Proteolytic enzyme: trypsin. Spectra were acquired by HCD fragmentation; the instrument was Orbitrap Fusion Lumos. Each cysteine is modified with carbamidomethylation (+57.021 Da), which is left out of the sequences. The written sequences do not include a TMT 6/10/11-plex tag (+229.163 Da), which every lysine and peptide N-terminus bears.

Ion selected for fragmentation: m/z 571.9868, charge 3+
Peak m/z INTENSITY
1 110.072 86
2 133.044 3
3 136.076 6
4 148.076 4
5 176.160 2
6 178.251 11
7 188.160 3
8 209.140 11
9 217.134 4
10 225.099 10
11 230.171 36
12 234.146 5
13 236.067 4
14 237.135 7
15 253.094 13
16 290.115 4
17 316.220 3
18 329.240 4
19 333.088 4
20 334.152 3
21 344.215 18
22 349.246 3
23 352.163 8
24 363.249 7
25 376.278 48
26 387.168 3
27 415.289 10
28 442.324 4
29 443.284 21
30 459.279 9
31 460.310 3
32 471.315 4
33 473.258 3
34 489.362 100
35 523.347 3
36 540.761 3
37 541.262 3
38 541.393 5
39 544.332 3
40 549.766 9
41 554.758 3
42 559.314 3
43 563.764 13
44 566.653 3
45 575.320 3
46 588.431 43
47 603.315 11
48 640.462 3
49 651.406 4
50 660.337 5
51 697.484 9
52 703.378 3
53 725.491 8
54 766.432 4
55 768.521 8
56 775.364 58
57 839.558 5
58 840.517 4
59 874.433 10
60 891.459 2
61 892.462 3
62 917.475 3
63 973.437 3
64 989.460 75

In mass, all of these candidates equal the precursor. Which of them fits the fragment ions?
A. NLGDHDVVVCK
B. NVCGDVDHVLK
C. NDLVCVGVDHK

B. Ion types: b and y; matched: 2 for A, 14 for B and 2 for C.

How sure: 99%
Explained peaks:
110.07,Imm-H
133.04,Imm-C(cam)
209.14,int(HV-CO)
225.10,int(DH-CO)
230.17,tag ion
237.14,int(HV)
253.09,int(DH)
316.22,a1
333.09,int(CGD)
344.22,b1
352.16,int(VDH)
363.25,y4 2+
376.28,y1
415.29,a2
443.28,b2
489.36,y2
554.76,b8-H2O 2+
563.76,b8 2+
575.32,a3
588.43,y3
603.32,b3
660.34,b4
725.49,y4
775.36,b5
840.52,y5
874.43,b6
989.46,b7